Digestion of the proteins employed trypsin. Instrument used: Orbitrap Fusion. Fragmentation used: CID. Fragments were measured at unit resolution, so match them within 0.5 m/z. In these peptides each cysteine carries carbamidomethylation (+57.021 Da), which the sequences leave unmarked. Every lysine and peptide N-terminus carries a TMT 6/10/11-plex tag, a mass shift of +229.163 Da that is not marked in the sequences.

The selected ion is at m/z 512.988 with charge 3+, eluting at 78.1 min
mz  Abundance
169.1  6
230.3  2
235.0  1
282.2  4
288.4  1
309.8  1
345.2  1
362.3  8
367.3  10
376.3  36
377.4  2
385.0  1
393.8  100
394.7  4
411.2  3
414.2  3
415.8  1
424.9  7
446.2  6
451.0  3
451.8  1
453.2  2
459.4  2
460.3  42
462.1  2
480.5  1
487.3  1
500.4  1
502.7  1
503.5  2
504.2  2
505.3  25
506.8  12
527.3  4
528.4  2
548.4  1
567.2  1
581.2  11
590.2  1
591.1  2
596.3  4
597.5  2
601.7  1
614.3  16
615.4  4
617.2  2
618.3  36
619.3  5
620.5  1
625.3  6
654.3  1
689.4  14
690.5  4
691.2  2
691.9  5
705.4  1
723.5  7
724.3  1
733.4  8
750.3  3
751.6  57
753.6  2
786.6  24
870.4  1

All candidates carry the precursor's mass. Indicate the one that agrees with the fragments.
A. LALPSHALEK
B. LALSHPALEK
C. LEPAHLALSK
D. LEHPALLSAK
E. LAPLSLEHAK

B, namely LALSHPALEK.

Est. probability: 99%
Labelled peaks:
m/z 505.3: y2+
m/z 618.3: y3+
m/z 689.4: y4+
m/z 786.6: y5+
m/z 393.8: y5++
m/z 414.2: b2+
m/z 527.3: b3+
m/z 614.3: b4+
m/z 751.6: b5+
m/z 424.9: b6++
m/z 460.3: b7++
m/z 581.2: b9++
m/z 596.3: b4-H2O+
m/z 733.4: b5-H2O+
m/z 367.3: b5-H2O++
m/z 376.3: y1+ or b5++
m/z 528.4: b3+ isotope
m/z 615.4: b4+ isotope
m/z 619.3: y3+ isotope
m/z 690.5: y4+ isotope